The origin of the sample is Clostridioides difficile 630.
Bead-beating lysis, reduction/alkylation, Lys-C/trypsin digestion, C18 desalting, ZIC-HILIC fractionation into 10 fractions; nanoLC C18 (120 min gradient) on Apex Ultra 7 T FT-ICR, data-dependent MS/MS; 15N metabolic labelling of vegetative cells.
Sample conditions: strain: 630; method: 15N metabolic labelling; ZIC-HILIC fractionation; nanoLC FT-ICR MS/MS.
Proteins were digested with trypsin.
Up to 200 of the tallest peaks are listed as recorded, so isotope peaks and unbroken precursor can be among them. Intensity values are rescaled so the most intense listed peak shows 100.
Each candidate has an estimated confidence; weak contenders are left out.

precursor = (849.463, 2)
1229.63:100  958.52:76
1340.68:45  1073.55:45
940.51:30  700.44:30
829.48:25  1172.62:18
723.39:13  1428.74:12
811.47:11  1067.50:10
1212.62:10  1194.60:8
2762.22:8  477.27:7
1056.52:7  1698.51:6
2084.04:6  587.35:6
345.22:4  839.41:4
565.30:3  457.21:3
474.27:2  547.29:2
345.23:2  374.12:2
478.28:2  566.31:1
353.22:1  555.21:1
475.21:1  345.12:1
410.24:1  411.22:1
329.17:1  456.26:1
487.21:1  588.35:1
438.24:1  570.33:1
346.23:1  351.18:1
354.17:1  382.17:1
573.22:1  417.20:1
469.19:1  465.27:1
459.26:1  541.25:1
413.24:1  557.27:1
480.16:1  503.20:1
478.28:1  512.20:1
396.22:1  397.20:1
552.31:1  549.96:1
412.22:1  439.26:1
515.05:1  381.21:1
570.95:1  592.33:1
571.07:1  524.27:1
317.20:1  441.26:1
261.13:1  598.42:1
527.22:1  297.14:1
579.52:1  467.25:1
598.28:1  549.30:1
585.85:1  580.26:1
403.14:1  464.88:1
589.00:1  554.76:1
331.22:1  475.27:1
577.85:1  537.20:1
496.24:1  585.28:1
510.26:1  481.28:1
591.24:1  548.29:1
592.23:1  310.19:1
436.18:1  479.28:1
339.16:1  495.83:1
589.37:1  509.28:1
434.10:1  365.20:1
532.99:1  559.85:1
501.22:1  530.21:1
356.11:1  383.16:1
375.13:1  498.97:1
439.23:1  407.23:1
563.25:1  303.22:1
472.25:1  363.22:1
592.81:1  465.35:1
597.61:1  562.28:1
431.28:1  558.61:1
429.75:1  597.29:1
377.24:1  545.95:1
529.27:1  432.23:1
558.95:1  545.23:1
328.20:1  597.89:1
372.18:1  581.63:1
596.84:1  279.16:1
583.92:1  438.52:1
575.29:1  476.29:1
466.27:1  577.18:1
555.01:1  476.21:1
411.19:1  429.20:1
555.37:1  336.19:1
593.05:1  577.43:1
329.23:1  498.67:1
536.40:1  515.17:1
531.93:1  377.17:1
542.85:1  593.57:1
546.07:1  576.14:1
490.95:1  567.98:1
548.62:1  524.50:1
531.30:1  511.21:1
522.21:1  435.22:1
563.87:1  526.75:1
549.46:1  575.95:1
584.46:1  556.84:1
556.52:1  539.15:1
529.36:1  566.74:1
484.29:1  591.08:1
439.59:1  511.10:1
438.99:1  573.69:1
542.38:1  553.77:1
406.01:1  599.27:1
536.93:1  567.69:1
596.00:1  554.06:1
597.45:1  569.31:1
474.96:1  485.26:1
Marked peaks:
345.22  y3 +GLR
474.27  y4 +E
587.35  y5 +I
700.44  y6 +I
829.48  y7 +E
958.52  y8 +E
1073.55  y9 +D
1172.62  y10 +V
1229.63  y11 +G
1428.74  y13 +AQ
328.20  y3-NH3
456.26  y4-H2O
570.33  y5-NH3
811.47  y7-H2O
940.51  y8-H2O
1056.52  y9-NH3
1212.62  y11-NH3
1340.68  y12-NH3
509.28  b6-NH3
354.17  internal EEI-H2O
356.11  internal DEE-H2O
372.18  internal EEI
374.12  internal DEE
413.24  internal IIEG
485.26  internal EEII
487.21  internal DEEI
346.23  y3 M+1
375.13  internal DEE M+1
475.27  y4 M+1
588.35  y5 M+1
Match: IGVAQGVDEEIIEGLR
Probability: 99%
Modifications: none
Elemental formula: C73H124N20O26
Share of listed intensity explained: 74%
Bonds covered: 10 of 15
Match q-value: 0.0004
Neutral mass: 1696.911 Da
Order not fixed by the main ion series: I1-V3, A4-Q5, G14-R16